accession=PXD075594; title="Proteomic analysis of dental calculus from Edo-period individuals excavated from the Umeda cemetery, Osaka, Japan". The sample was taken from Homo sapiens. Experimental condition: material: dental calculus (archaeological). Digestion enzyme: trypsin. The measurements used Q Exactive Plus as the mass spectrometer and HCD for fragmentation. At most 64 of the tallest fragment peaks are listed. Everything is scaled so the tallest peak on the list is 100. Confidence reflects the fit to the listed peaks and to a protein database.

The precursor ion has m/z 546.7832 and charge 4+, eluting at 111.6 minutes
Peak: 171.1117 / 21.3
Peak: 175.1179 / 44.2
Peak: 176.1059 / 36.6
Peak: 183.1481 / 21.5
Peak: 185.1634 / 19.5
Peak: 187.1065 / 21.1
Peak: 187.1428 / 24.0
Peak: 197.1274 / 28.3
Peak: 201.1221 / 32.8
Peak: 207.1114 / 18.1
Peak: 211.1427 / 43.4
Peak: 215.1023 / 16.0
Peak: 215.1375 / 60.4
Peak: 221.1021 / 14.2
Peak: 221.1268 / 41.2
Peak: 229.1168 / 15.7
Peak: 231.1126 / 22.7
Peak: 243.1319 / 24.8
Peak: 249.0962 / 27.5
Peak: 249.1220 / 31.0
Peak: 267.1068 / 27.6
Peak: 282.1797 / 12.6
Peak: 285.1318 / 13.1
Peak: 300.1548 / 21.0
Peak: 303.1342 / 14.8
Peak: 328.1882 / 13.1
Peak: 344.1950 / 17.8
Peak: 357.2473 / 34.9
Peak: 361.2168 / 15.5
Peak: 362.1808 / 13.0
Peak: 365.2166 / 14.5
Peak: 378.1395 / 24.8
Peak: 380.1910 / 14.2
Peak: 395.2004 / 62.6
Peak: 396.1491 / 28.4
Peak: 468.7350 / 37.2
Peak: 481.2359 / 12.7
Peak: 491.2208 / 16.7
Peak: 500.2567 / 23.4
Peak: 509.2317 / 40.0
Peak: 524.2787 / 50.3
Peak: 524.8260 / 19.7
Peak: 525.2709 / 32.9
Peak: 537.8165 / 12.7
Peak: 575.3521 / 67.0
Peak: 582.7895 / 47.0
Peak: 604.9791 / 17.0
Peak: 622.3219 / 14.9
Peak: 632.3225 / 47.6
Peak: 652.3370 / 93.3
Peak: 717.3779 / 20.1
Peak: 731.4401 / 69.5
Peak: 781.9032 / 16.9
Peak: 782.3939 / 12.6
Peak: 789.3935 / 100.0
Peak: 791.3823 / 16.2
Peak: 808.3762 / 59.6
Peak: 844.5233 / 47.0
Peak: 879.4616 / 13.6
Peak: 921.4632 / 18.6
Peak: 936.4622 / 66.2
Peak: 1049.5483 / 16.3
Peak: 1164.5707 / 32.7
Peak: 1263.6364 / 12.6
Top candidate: LEEHLEGIVN(deam)IFHQYSVR
P(correct): 0.99
Not ruled out: n/a
Modifications: deamidation on N10
Precursor error: +1.2 ppm
Explained intensity: 63%
Bonds covered: 15 of 17
Order taken from the database: L1-E2, S16-V17
Fragment ions: GI internal at 171.1117 | y1 at 175.1179 | SV internal at 187.1065 | N(deam)I-CO internal at 201.1221 | VN(deam) internal at 215.1023 | a2 at 215.1375 | N(deam)I internal at 229.1168 | b2 at 243.1319 | EH-H2O internal at 249.0962 | EH internal at 267.1068 | FH internal at 285.1318 | LEG internal at 300.1548 | y3 at 361.2168 | EHL-H2O internal at 362.1808 | EEH-H2O internal at 378.1395 | EHL internal at 380.1910 | y6++ at 395.2004 | EEH internal at 396.1491 | y7++ at 468.7350 | a4 at 481.2359 | b4-H2O at 491.2208 | b4 at 509.2317 | y4 at 524.2787 | y8++ at 525.2709 | y9++ at 582.7895 | y15+++ at 604.9791 | y10++ at 632.3225 | y5 at 652.3370 | y12++ at 717.3779 | y13++ at 781.9032 | y6 at 789.3935 | b7 at 808.3762 | b8 at 921.4632 | y7 at 936.4622 | y8 at 1049.5483 | y9 at 1164.5707 | y10 at 1263.6364